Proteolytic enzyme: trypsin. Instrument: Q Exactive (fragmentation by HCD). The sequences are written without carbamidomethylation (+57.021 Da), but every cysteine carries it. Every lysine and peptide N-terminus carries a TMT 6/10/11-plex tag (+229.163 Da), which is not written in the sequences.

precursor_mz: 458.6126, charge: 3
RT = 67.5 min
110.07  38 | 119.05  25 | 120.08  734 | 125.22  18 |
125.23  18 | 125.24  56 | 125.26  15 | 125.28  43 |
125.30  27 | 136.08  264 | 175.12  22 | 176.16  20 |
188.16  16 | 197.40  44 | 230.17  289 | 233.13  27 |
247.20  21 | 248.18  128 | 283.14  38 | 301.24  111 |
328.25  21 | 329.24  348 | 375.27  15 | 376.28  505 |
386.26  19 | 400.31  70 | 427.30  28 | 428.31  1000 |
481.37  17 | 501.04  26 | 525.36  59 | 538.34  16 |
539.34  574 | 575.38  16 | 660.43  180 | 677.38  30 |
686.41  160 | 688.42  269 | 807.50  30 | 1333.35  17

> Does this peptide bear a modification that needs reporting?
No.

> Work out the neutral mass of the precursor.
1372.816 Da. Working: subtract the proton mass 1.00728 from the m/z, then multiply by 3.

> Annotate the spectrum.
376.28 [y1] | 539.34 [y2] | 686.41 [y3] | 329.24 [b1] | 428.31 [b2] | 525.36 [b3] | 688.42 [b4] | 301.24 [a1] | 400.31 [a2] | 660.43 [a4] | 120.08 [immonium F] | 136.08 [immonium Y] | 230.17 [intact tag]

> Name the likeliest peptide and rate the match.
VVPYFYK
Assignment confidence: confident, 99%

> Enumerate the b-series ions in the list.
b1, b2, b3 and b4.

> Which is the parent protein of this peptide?
Glutathione S-transferase omega (gsto1, A0A8C4ZNN9), residues 121 to 127.

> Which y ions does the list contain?
y1, y2 and y3.